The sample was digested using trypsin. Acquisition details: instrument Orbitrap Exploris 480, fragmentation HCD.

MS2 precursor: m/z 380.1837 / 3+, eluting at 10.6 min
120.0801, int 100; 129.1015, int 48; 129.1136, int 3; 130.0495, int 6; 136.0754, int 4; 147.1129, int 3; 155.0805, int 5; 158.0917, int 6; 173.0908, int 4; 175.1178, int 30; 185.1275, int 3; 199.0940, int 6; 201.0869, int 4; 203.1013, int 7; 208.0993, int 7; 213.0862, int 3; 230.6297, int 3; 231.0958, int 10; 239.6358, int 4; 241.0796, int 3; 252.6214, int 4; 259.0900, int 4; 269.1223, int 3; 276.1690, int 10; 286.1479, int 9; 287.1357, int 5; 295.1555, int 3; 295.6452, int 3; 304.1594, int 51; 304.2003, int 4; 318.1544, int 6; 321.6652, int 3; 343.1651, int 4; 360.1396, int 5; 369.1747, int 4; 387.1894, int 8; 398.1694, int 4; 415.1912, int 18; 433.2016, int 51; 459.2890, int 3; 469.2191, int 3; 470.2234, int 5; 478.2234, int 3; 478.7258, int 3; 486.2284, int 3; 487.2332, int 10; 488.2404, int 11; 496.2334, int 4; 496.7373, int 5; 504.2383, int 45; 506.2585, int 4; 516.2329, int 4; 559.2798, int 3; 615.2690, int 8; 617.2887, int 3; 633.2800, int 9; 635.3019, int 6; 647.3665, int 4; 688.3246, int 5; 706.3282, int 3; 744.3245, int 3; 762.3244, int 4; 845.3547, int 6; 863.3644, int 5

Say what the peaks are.
y1 +R 175.12; y2 +E 304.16; y3 +E 433.20; y4 +A 504.24; y4^2 252.62; y5 +E 633.28; y6 +E 762.32; y7 +T 863.36; y8^2 +K 496.23; b2 +FK 276.17; b4 +TE 506.26; b5 +E 635.30; b5^2 318.15; b6 +A 706.33; y1-17 158.09; y2-18 286.15; y2-17 287.14; y3-18 415.19; y3-18^2 208.10; y4-18 486.23; y5-18 615.27; y7-18 845.35; y8-18^2 487.23; b4-18 488.24; b5-18 617.29; b6-18 688.32; internal EA-28 173.09; internal EA 201.09; internal TE-28 203.10; internal TE-18 213.09; internal TE 231.10; internal EE-18 241.08; internal EE 259.09; internal TEE 360.14; imm F 120.08; imm R 129.11; y8^2 isotope 496.74

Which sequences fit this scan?
FKTEEAEER
Confidence in the match: 0.99
Could also be: none in contention

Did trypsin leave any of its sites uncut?
1, namely after K2.

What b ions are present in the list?
b2, b4, b5 and b6.

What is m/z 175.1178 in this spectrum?
That's y1 at m/z 175.1178, in other words the last residue (R), charge 1+.